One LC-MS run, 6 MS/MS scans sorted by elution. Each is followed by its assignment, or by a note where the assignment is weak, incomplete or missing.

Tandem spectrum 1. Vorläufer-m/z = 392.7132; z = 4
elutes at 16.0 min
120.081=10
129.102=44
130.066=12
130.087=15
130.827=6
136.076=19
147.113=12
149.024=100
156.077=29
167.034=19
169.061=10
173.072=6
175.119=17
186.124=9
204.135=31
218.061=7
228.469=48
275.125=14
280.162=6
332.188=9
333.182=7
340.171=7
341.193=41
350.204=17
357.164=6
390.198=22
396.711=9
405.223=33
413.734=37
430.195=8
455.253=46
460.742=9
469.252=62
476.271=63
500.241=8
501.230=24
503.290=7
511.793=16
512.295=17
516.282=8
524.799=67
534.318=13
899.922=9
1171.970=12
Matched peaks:
129.102  a2
130.087  y1-17
147.113  y1
186.124  y2-18
204.135  y2
332.188  b6-18^2
341.193  b6^2
390.198  y4
396.711  b7-17^2
405.223  b7^2
460.742  b8-17^2
469.252  b8^2
501.230  y5-17
Candidate peptides:
- VGRRPDQQLQGEGK, probability 99%
Chemical formula: C64H110N24O22
Calculated monoisotopic mass: 1566.8227 Da
Mass error: +0.7 ppm
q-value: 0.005
Organism: Homo sapiens

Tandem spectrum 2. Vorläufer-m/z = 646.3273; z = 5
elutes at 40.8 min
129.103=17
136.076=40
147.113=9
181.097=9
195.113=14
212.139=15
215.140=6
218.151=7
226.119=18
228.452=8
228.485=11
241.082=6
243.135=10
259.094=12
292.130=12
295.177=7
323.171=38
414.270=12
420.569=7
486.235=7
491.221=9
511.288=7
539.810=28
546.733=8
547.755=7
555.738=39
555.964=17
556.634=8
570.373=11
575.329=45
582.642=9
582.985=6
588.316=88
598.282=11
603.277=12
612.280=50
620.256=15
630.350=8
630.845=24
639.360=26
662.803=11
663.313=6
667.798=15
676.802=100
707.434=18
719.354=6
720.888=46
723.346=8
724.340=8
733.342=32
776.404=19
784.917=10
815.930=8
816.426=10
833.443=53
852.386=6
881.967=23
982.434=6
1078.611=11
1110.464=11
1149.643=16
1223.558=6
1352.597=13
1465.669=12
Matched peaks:
129.103  y1-18
136.076  Imm-Y
147.113  y1
195.113  int. PP
215.140  int. EL-28
218.151  y2
226.119  int. PQ
241.082  int. EE-18
243.135  int. EL
259.094  int. EE
292.130  int. QY
323.171  int. PPQ
414.270  y4
486.235  int. PPQY
491.221  b8^2
539.810  y11^2
546.733  b9-18^2
555.738  b9^2
555.964  y16^3
570.373  y5
575.329  y12^2
588.316  y17^3
603.277  b10-18^2
612.280  b10^2
630.350  y13-18^2
630.845  y13-17^2
639.360  y13^2
667.798  b11-18^2
676.802  b11^2
707.434  y6
720.888  y14^2
723.346  b6
724.340  b12-18^2
733.342  b12^2
776.404  y15-17^2
784.917  y15^2
833.443  y16^2
852.386  b7
881.967  y17^2
1078.611  y11
1110.464  b9
1149.643  y12
1223.558  b10
1352.597  b11
1465.669  b12
Candidate peptides:
- HQKEAEEEELEIPPQYQAGGSGIHRPVAK, probability 99%
Chemical formula: C140H219N41O47
Calculated monoisotopic mass: 3226.6007 Da
Mass error: -0.2 ppm
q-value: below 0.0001
Organism: Homo sapiens

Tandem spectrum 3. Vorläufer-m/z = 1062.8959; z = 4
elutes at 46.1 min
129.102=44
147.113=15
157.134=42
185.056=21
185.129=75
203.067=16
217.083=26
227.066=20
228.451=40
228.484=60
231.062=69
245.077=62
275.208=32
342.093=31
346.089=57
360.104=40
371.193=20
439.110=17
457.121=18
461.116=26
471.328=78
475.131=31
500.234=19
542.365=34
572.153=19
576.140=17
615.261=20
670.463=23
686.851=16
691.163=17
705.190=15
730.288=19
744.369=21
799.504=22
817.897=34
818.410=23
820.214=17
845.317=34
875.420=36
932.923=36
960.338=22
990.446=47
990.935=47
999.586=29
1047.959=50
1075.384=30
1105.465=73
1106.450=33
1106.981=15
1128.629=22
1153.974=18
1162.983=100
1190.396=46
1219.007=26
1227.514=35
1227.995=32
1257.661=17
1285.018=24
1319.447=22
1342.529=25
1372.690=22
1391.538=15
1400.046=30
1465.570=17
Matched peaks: nothing assigned
Candidate peptides: not identified

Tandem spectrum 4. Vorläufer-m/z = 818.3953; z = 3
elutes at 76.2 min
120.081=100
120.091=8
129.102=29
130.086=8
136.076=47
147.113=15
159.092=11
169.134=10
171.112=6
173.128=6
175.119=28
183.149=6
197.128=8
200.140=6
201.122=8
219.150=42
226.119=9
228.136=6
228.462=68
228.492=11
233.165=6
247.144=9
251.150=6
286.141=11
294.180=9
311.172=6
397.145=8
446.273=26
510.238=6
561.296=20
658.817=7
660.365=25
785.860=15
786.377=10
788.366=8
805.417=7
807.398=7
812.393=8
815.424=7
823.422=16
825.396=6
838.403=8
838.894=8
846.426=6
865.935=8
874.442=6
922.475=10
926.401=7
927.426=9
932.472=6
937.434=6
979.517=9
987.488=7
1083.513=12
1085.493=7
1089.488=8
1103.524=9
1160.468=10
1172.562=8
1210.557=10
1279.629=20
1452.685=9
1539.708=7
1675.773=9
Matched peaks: nothing assigned
Candidate peptides: unidentified

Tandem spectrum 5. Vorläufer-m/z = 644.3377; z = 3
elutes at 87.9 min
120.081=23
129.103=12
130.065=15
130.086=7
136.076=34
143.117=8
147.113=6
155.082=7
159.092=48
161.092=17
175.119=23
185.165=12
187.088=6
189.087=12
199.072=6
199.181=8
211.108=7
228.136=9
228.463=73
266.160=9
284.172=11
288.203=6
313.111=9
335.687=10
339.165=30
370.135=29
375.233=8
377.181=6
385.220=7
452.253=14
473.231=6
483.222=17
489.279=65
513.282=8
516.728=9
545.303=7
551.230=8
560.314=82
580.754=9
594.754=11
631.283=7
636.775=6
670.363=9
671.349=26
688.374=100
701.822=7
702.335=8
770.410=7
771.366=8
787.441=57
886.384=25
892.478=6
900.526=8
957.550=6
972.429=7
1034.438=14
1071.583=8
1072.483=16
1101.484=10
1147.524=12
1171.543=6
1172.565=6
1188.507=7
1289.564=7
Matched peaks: nothing assigned
Candidate peptides: no reliable match

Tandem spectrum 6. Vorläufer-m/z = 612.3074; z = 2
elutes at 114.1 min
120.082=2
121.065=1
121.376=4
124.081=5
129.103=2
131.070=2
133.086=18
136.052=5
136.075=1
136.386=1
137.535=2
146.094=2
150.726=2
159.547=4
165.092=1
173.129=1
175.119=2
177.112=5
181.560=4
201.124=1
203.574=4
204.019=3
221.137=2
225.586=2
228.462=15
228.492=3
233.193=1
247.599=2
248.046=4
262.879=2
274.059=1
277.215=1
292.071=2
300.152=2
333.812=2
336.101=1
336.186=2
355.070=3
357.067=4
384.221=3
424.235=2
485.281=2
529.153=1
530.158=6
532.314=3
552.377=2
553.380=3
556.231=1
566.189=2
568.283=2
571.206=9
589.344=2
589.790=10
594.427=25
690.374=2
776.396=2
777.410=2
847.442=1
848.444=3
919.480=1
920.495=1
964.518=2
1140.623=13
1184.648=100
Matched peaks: nothing assigned
Candidate peptides: no confident match

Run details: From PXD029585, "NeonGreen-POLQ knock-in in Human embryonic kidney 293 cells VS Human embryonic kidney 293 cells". The sample was obtained from Homo sapiens. Experimental condition: strain: HEK-293T; material: nuclear extract; extract: mNeonGreen-Trap immunoprecipitation. The proteins had been digested by trypsin. Recorded with HCD fragmentation (instrument: Orbitrap Exploris 480).